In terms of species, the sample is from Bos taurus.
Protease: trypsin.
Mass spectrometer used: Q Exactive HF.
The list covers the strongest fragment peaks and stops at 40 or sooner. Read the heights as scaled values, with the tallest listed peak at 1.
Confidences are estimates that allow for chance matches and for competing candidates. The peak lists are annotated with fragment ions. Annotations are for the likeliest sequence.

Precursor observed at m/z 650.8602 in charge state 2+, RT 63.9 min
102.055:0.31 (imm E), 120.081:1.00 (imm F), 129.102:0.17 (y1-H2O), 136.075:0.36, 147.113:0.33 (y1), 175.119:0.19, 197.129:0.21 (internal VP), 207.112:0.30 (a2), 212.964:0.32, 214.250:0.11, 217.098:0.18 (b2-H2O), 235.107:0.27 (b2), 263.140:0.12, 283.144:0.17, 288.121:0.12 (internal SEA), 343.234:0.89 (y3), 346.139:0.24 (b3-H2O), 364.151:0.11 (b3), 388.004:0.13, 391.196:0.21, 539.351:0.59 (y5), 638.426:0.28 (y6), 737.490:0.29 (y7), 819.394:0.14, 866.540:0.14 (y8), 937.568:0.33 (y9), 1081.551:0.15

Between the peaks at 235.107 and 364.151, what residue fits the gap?
Between the peaks lies a gap of 129.044, matching glutamate (E), for which the residue mass is 129.043.

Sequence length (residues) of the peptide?
A total of 12 residues.

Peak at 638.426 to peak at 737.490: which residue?
A residue mass of 99.068, that of valine (V), matches the observed gap of 99.064.

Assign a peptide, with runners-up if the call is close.
FSEAEVVPVPVK (0.99)